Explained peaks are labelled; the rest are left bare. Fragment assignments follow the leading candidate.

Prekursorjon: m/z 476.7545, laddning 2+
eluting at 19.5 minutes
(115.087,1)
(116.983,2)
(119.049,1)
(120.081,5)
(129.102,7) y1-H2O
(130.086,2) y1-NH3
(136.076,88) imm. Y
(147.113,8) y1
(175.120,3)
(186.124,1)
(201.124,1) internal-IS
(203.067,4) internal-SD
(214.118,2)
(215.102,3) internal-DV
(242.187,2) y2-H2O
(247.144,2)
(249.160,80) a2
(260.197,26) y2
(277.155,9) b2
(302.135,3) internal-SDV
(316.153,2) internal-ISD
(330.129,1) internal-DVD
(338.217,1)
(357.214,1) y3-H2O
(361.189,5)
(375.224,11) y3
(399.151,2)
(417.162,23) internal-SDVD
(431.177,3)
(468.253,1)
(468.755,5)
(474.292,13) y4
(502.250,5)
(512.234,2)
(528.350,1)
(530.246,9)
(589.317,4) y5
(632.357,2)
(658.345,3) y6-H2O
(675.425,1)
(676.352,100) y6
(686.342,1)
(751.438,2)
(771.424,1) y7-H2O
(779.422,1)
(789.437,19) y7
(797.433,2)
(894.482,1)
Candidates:
1) YISDVDLK - confident
Modified residues: none
Formula: C43H69N9O15
Precursor mass error: +3.3 ppm
Backbone bonds with an ion: 7 of 7
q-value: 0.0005
Taxon: Methanococcus maripaludis
Neutral mass: 951.494 Da
Residues whose order the peaks leave open: none

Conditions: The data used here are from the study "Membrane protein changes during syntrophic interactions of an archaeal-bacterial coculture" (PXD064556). The study's record names Nitratidesulfovibrio vulgaris str. Hildenborough and Methanococcus maripaludis S2. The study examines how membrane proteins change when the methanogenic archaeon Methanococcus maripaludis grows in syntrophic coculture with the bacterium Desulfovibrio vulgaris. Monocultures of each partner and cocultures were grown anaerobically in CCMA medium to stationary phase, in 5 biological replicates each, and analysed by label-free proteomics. Conditions of this sample: treatment: monoculture; material: whole cells; medium: CCMA medium, anaerobic, 37 °C; time: stationary phase. Digestion protease: trypsin. The peptide ions were fragmented by HCD; the mass spectrometer was Orbitrap Exploris 480.